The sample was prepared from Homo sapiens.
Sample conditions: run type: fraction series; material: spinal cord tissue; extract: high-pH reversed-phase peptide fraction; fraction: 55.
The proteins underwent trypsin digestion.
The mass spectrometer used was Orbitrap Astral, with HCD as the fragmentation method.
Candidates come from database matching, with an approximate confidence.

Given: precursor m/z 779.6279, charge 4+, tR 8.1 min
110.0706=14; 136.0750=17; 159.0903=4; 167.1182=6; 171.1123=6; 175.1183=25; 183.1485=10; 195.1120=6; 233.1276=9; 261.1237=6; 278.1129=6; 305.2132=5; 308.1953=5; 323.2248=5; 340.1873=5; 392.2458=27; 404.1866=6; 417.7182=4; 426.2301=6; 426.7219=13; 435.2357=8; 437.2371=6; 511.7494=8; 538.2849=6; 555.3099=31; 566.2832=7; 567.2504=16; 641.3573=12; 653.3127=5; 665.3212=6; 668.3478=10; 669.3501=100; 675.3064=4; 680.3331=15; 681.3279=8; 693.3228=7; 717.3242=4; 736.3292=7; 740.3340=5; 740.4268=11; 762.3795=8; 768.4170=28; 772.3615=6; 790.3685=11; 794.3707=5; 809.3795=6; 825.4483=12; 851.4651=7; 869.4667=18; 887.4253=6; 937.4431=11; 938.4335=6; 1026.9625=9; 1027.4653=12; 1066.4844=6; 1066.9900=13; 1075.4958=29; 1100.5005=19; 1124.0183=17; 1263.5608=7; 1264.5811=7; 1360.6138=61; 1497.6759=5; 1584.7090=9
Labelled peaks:
m/z 175.1183: y1 +R
m/z 404.1866: y3 +ND
m/z 567.2504: y4 +Y
m/z 680.3331: y5 +I
m/z 809.3795: y6 +E
m/z 937.4431: y7 +Q
m/z 1100.5005: y8 +Y
m/z 1263.5608: y9 +Y
m/z 1360.6138: y10 +P
m/z 1497.6759: y11 +H
m/z 1584.7090: y12 +S
m/z 1026.9625: y16^2+
m/z 1075.4958: y17^2+ +P
m/z 717.3242: y17^3+
m/z 1124.0183: y18^2+ +P
m/z 392.2458: b1 +(tmtpro)-S
m/z 555.3099: b2 +Y
m/z 669.3501: b3 +N
m/z 768.4170: b4 +V
m/z 869.4667: b5 +T
m/z 740.3340: y11-H2O^2+
m/z 1066.4844: y17-H2O^2+
m/z 1066.9900: y17-NH3^2+
m/z 851.4651: b5-H2O
m/z 641.3573: a3
m/z 740.4268: a4
m/z 167.1182: internal-PP-CO
m/z 195.1120: internal-PP
m/z 233.1276: internal-PY-CO
m/z 261.1237: internal-PY
m/z 278.1129: internal-YN
m/z 308.1953: internal-PPI
m/z 340.1873: internal-PIE
m/z 437.2371: internal-PPIE
m/z 566.2832: internal-PPIEE
m/z 653.3127: internal-PPIEES
m/z 693.3228: internal-PIEESH
m/z 794.3707: internal-PYYQEI
m/z 110.0706: imm(H)
m/z 136.0750: imm(Y)
m/z 305.2132: cleaved tag
m/z 1027.4653: y16^2+ isotope
Suggested sequence: (tmtpro)-SYNVTPPPIEESHPYYQEIYNDR
Estimated confidence: 99%
Modifications: a TMTpro tag on the N-terminus; Precursor mass error: -2.3 ppm; Share of listed intensity explained: 79%; Cleavages seen: 18 of 22; From protein: Bisphosphoglycerate mutase (BPGM, P07738); Residues: 118-140; Species: Homo sapiens; Order not fixed by the main ion series: P8-E11, N21-D22